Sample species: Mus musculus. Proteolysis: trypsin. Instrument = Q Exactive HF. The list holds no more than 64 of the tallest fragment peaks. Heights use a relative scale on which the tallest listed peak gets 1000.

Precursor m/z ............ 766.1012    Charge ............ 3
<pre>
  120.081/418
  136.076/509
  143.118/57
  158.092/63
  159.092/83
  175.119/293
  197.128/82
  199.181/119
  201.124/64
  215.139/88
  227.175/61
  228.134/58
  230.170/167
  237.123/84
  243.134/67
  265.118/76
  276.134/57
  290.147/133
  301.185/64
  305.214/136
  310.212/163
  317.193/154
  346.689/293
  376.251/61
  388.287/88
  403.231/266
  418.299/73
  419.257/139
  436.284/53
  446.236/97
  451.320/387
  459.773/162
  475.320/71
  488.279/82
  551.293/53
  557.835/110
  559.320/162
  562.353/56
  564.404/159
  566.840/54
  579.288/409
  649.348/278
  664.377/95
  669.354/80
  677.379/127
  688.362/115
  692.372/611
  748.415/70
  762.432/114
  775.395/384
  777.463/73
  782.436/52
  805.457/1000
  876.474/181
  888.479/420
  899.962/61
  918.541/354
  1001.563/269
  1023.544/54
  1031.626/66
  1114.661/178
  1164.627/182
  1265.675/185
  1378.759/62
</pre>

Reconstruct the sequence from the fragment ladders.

The precursor appears at m/z 766.1012 with charge 3+; its neutral mass is 2295.282 Da.

y series, read from the C-terminus, starting from water plus a proton (19.018):
y1 175.119: +156.101 = R
y3 317.193: +142.074 = possibly A + A
y4 446.236: +129.043 = E
y5 559.320: +113.084 = L/I
y6 688.362: +129.042 = E
y7 775.395: +87.033 = S
y8 888.479: +113.084 = L/I
y9 1001.563: +113.084 = L/I
y10 1164.627: +163.064 = Y
y11 1265.675: +101.048 = T
y12 1378.759: +113.084 = L/I
Difference between MH+ and the last y ion: 917.53 = a gap, not read here

Beginning at a proton (1.007), read the b ions from the N-terminus:
b1 419.257: +418.250 = N with the terminal +304.21
b2 579.288: +160.031 = C(+57.02)
b3 692.372: +113.084 = L/I
b4 805.457: +113.085 = L/I
b5 918.541: +113.084 = L/I
b6 1031.626: +113.085 = L/I

Combined: (+304.21)-NC(+57.02)LLLLTYLLSELE(142.074 Da)R. These steps give only the mass of each gap. Each L may be isoleucine.

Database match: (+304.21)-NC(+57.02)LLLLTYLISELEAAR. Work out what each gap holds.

AA accounts for the 142.074 gap (calc. 142.074).
Peptide mass: 2295.283 Da (calculated).

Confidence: near certain, 99%
Fragment matches: 805.457 = b4 | 692.372 = b3 | 136.076 = imm(Y) | 888.479 = y8 | 579.288 = b2 | 775.395 = y7 | 918.541 = b5 | 175.119 = y1 | 1001.563 = y9 | 1265.675 = y11 | 1164.627 = y10 | 1114.661 = b7-H2O | 559.320 = y5 | 317.193 = y3 | 419.257 = b1 | 305.214 = intact tag | 199.181 = int. LL-CO | 688.362 = y6 | 446.236 = y4 | 664.377 = a3 | 215.139 = int. LT | 237.123 = int. TY-CO | 197.128 = int. LT-H2O | 265.118 = int. TY | 777.463 = a4 | 243.134 = int. EL | 1031.626 = b6 | 201.124 = int. IS | 158.092 = y1-NH3 | 1378.759 = y12 | 227.175 = int. LL | 551.293 = a2